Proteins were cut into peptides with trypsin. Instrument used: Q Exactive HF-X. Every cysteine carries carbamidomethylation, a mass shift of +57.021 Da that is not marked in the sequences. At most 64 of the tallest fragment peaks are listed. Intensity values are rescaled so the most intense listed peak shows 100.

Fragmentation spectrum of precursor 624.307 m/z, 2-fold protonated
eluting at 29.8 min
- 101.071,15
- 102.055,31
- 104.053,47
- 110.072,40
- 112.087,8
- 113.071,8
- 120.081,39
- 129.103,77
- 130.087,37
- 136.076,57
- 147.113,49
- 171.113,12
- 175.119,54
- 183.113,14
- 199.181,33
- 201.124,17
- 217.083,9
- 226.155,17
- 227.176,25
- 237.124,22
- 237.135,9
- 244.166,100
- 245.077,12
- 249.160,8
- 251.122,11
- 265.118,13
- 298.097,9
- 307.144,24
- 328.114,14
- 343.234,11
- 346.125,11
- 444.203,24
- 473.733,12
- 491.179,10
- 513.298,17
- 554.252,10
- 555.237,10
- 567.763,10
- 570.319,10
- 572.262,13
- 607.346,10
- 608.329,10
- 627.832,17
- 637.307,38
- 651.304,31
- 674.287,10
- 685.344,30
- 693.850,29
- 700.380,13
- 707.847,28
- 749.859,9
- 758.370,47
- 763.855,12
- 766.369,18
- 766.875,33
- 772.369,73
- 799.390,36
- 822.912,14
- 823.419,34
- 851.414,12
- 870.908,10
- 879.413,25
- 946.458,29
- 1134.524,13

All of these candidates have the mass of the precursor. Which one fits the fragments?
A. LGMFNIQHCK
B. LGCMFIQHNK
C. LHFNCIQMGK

Candidate A, LGMFNIQHCK. Compare the matched b and y ions: 11 for A, 4 for B and 3 for C.

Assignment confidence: 99%
Fragment annotation:
ion	m/z
y1 +K	147.113
y2 +C	307.144
y3 +H	444.203
y4 +Q	572.262
y5 +I	685.344
y6 +N	799.390
y7 +F	946.458
y7^2	473.733
y9 +GM	1134.524
y9^2	567.763
b2 +LG	171.113
y1-H2O	129.103
y1-NH3	130.087
y4-H2O	554.252
y4-NH3	555.237
immonium Q	101.071
immonium M	104.053
immonium H	110.072
immonium F	120.081